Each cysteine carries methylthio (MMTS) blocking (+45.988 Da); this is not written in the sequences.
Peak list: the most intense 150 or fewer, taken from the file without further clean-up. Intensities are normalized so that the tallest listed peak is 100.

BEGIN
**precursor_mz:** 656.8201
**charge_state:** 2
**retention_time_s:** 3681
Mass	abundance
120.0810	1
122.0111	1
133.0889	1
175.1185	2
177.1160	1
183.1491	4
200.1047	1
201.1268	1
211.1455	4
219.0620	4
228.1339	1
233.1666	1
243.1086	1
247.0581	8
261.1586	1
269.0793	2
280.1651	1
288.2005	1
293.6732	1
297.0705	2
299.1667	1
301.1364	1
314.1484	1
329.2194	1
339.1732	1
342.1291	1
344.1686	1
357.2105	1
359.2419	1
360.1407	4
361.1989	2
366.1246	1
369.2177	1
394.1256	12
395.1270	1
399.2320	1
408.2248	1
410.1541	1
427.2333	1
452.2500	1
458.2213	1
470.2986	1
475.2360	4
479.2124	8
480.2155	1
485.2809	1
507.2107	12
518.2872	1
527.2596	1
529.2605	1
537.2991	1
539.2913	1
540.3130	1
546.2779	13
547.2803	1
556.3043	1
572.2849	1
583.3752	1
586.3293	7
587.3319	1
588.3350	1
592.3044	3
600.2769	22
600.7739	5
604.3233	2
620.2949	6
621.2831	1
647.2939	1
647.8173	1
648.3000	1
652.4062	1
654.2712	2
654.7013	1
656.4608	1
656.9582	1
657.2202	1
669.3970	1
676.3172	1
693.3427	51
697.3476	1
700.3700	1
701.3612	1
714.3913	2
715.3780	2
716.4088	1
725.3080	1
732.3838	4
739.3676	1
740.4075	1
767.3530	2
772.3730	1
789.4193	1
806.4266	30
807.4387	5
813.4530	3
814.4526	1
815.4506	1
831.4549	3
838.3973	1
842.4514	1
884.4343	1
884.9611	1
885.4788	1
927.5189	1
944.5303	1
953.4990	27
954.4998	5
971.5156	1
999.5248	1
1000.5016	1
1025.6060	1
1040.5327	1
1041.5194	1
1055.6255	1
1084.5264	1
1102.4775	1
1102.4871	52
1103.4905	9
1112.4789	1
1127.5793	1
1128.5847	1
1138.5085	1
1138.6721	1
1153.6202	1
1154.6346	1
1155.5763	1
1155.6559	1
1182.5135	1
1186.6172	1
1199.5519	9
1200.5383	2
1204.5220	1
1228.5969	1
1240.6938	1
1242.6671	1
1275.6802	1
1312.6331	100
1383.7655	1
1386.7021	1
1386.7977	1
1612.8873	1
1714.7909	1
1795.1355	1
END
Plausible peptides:
1) LPCFIFANWR: very strong
Formula: C63H89N15O12S2; Precursor error: -0.0 ppm; Share of listed intensity explained: 86%; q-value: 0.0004; Protein: Acetyl-CoA carboxylase, putative (Tb08.10K10.720, Q57YR7); Species: Trypanosoma brucei; Neutral mass: 1311.626 Da
Labelled peaks:
120.0810	immonium F
175.1185	y1
183.1491	a2
211.1455	b2
219.0620	int(PC-CO)
233.1666	int(FI-CO)
247.0581	int(PC)
261.1586	int(FI)
269.0793	int(CF-CO)
297.0705	int(CF)
342.1291	b3-H2O
344.1686	y2-NH3
360.1407	b3
361.1989	y2
394.1256	int(PCF)
395.1270	int(PCF) 13C
408.2248	int(FIF)
410.1541	int(CFI)
458.2213	y3-NH3
475.2360	y3
479.2124	a4
480.2155	a4 13C
507.2107	b4
529.2605	y4-NH3
546.2779	y4
547.2803	y4 13C
592.3044	a5
600.2769	y9²⁺
600.7739	y9²⁺ 13C
620.2949	b5
647.8173	precursor-H2O²⁺
654.2712	int(PCFIF)
676.3172	y5-NH3
693.3427	y5
725.3080	int(PCFIFA)
739.3676	a6
767.3530	b6
789.4193	y6-NH3
806.4266	y6
807.4387	y6 13C
838.3973	b7
953.4990	y7
954.4998	y7 13C
1102.4871	y8
1103.4905	y8 13C
1138.5085	b9
1182.5135	y9-NH3
1199.5519	y9
1200.5383	y9 13C
1312.6331	precursor

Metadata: The sample under study is from Trypanosoma brucei. Recorded for this sample: genotype: PIH1D1 RNAi knockdown. The protein sample was treated with trypsin for digestion. Tandem mass spectra were obtained on TripleTOF 5600.